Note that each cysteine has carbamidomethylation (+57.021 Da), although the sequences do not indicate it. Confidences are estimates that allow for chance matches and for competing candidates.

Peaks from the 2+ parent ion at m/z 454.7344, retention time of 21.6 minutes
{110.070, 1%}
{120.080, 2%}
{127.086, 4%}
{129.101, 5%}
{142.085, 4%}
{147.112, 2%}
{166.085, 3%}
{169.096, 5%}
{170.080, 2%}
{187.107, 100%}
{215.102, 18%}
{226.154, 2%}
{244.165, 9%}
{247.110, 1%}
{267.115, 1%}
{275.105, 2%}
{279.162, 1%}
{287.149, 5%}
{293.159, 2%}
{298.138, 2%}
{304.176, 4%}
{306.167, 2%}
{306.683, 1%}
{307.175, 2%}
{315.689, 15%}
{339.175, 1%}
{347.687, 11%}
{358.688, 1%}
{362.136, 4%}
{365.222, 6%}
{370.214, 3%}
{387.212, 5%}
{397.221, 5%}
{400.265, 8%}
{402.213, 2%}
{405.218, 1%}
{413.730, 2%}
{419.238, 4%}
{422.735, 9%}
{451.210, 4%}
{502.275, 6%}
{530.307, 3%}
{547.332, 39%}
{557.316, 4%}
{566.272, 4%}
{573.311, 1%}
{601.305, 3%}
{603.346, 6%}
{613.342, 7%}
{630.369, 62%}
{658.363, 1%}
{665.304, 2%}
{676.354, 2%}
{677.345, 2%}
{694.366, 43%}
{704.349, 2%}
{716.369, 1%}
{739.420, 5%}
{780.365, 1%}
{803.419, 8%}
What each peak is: 147.112 = y1, 244.165 = y2, 400.265 = y3, 547.332 = y4, 694.366 = y5, 347.687 = y5(2+), 397.221 = y6(2+), 215.102 = b2, 362.136 = b3, 665.304 = b5, 129.101 = y1-18, 226.154 = y2-18, 530.307 = y4-17, 630.369 = y5-64, 677.345 = y5-17, 315.689 = y5-64(2+), 339.175 = y5-17(2+), 365.222 = y6-64(2+), 298.138 = b3-64, 601.305 = b5-64, 187.107 = a2, 422.735 = precursor-64(2+), 247.110 = int VM(ox), 304.176 = int FR, 451.210 = int M(ox)FR, 120.080 = imm F
Possible identities:
- DVM(ox)FRPK - very high, 99%
PTMs: oxidation on M3 | Error: -4.8 ppm | Matched intensity: 78% | Bond coverage: 6 of 6 | Species: Flavobacterium johnsoniae | Precursor neutral mass: 907.454 Da | Order taken from the database: none

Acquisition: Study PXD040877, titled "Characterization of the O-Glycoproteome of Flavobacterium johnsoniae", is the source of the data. Taxon: Flavobacterium johnsoniae UW101. Experimental condition: strain: UW101; material: soluble fraction; extract: SDS-PAGE gel bands, trypsin digest. Enzymatic digestion was performed using trypsin. The data come from Orbitrap Fusion Lumos.